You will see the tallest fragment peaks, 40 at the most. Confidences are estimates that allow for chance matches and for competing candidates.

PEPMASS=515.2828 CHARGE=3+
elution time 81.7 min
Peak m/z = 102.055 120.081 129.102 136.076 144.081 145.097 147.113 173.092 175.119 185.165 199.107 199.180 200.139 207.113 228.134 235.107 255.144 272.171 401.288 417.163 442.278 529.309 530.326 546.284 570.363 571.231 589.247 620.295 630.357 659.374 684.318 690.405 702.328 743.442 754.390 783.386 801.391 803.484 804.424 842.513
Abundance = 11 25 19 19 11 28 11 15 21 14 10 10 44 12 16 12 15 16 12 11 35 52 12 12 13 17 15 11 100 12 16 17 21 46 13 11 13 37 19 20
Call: TAN(+0.98)SDVIVITSGIPR
Estimated probability: 0.95
Mods: deamidation on N3; Error: +0.8 ppm; Share of listed intensity explained: 55%; Bonds covered: 9 of 14; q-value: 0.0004; Protein: Malate dehydrogenase (mdh, A0AB37MF91); Protein positions: 69-83; Measured neutral mass: 1542.827 Da; Residues whose order the peaks leave open: T1-A2, N3-V6, G12-I13
Assigned peaks: 175.119 (y1) | 272.171 (y2) | 442.278 (y4) | 529.309 (y5) | 630.357 (y6) | 743.442 (y7) | 842.513 (y8) | 173.092 (b2) | 589.247 (b6) | 702.328 (b7) | 801.391 (b8) | 255.144 (y2-NH3) | 571.231 (b6-H2O) | 684.318 (b7-H2O) | 783.386 (b8-H2O) | 145.097 (a2) | 417.163 (int. N(+0.98)SDV)

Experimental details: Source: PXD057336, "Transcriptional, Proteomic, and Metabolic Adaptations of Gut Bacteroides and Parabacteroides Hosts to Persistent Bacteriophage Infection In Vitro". Digestion: trypsin. Spectra were acquired by HCD fragmentation; the instrument was Orbitrap Exploris 480.